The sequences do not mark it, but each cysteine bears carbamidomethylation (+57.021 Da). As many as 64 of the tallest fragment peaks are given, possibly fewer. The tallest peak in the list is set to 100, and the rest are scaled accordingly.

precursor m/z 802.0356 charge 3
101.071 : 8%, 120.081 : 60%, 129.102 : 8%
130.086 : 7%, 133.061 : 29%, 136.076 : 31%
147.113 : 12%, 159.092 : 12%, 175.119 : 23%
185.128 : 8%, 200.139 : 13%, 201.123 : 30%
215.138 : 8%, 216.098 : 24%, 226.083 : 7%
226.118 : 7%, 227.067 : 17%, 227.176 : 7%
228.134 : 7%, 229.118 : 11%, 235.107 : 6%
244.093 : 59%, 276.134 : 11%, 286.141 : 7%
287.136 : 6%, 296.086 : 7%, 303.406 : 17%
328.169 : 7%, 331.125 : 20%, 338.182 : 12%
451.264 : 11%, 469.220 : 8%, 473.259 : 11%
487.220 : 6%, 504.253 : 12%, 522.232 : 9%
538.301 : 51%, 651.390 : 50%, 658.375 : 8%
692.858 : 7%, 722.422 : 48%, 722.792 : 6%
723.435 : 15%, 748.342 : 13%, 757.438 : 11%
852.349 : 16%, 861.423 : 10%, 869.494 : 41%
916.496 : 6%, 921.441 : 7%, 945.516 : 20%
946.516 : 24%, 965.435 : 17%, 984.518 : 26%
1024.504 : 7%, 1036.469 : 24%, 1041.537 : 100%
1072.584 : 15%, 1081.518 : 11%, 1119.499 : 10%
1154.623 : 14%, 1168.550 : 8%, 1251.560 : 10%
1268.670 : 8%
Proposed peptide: DIFQFIDNDQSGYLDEDELK
Confidence in the match: 90%
Elemental formula: C106H154N24O40
Precursor error: +4.0 ppm
Matched intensity: 21%
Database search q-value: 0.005
Protein: Oncomodulin (Ocm, P51879)
Organism: Mus musculus
Residues the ladder does not order: D1-I2, F3-Q4, F5-Q10, D15-L19
Annotation: 101.071 [Imm-Q] | 120.081 [Imm-F] | 129.102 [y1-H2O+] | 130.086 [y1-NH3+] | 136.076 [Imm-Y] | 147.113 [y1+] | 201.123 [a2+] | 229.118 [b2+] | 487.220 [b4-NH3+] | 504.253 [b4+] | 748.342 [y6+] | 861.423 [y7+] | 1024.504 [y8+] | 1081.518 [y9+] | 1168.550 [y10+]
Likely interfering peptide: DQSPASHEIATNLGDFAISLYR, charge 3, m/z 802.40; its peaks: 175.119 [y1+] | 244.093 [b2+] | 331.125 [b3+] | 538.301 [y4+] | 651.390 [y5+] | 722.422 [y6+] | 852.349 [b8+] | 869.494 [y7+] | 965.435 [b9+] | 984.518 [y8+] | 1154.623 [y10+] | 1268.670 [y11+]

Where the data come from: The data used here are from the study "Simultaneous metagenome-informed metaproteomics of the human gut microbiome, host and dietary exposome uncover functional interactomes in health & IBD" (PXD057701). Organisms in this study: Homo sapiens and Mus musculus. Metagenome-informed metaproteomics of stool and mucosa was used to profile host, dietary and microbial proteins together in mice and humans under colonization, diet changes, antibiotic perturbation and inflammation. These runs are mouse stool samples taken at different days of an antibiotic (ampicillin) perturbation. Digestion: trypsin. Peptides were fragmented with HCD.